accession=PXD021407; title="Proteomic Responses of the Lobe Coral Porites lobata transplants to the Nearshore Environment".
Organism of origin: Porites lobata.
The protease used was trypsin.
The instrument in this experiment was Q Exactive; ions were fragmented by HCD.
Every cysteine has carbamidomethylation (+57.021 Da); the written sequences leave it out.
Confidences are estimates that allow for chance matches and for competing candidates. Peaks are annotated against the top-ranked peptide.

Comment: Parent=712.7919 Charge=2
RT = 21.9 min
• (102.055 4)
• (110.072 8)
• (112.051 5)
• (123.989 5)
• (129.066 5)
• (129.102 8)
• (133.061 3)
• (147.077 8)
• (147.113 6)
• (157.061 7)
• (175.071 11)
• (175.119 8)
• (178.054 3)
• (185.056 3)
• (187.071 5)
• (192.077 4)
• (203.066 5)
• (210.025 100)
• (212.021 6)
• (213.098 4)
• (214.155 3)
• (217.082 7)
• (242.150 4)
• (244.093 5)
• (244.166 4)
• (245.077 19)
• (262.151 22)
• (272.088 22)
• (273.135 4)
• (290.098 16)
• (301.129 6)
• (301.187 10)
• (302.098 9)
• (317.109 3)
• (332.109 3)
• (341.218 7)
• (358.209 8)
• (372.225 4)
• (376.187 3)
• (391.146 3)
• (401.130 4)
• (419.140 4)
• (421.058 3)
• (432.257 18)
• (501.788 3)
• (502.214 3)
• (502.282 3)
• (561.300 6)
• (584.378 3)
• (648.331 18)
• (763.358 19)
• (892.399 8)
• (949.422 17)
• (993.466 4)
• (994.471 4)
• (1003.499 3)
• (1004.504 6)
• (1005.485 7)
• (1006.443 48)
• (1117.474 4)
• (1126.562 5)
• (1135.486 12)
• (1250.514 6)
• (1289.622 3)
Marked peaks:
ion	m/z
y(1)	175.119
y(2)	262.151
y(4)	432.257
y(5)	561.300
y(6)	648.331
y(7)	763.358
y(8)	892.399
y(9)	949.422
y(10)	1006.443
y(11)	1135.486
y(12)	1250.514
b(2)	175.071
b(3)	290.098
b(4)	419.140
y(3)-17	358.209
y(11)-18	1117.474
b(2)-18	157.061
b(3)-18	272.088
b(4)-18	401.130
a(2)	147.077
a(4)	391.146
SD-18 internal	185.056
EG internal	187.071
SD internal	203.066
SE internal	217.082
EGG internal	244.093
DE internal	245.077
DEG internal	302.098
SDE internal	332.109
imm(E)	102.055
Proposed sequence: SSDEGGEDSEGISR
Confidence: firm
PTMs: none
Calculated monoisotopic mass: 1423.5699 Da
Explained intensity: 57%
Bond coverage: 11 of 13
Protein's organism: Porites lobata
Measured neutral mass: 1423.569 Da
Order taken from the database: G11-I12